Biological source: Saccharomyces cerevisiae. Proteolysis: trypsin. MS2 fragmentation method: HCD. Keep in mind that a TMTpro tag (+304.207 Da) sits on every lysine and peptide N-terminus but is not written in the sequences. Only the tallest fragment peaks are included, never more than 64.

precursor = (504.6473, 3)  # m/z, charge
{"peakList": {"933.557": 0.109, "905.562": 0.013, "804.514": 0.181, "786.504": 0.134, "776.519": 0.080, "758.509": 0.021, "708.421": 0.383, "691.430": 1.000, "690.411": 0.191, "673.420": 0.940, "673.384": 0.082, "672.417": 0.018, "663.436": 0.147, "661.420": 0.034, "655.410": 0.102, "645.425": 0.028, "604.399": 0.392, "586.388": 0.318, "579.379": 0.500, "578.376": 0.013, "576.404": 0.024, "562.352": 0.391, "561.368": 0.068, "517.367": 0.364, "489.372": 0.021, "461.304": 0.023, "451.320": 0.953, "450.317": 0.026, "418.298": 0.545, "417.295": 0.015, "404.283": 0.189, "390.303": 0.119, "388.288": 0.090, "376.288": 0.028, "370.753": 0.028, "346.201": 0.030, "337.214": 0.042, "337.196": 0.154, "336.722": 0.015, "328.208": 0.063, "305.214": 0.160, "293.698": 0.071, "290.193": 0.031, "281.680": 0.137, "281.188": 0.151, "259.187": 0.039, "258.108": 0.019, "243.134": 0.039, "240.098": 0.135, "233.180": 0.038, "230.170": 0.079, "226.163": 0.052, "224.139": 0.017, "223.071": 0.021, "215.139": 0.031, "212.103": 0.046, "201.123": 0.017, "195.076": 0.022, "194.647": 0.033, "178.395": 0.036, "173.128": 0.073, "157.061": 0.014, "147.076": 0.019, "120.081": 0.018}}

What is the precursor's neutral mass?
1510.920 Da, found by subtracting 1.00728 from the m/z and multiplying the difference by 3.

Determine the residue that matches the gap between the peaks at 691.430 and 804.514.
The distance between the peaks is 113.084, which fits the residue mass of leucine or isoleucine (L/I), 113.084.

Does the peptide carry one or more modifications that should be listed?
No, there is none to report.

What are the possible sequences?
IVSSIEQK
Confidence: 99%

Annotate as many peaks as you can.
173.128 → int SI-CO
201.123 → int SI
215.139 → int IE-CO
226.163 → y1^2
240.098 → int EQ-H2O
243.134 → int IE
258.108 → int EQ
281.680 → y2-NH3^2
290.193 → y2^2
305.214 → cleaved tag
346.201 → y3-NH3^2
390.303 → a1
418.298 → b1
451.320 → y1
489.372 → a2
517.367 → b2
561.368 → y2-H2O
562.352 → y2-NH3
576.404 → a3
579.379 → y2
586.388 → b3-H2O
604.399 → b3
663.436 → a4
673.420 → b4-H2O
690.411 → y3-H2O
691.430 → b4
708.421 → y3
776.519 → a5
786.504 → b5-H2O
804.514 → b5
905.562 → a6
933.557 → b6

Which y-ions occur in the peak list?
y1, y2 and y3.

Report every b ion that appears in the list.
b1, b2, b3, b4, b5 and b6.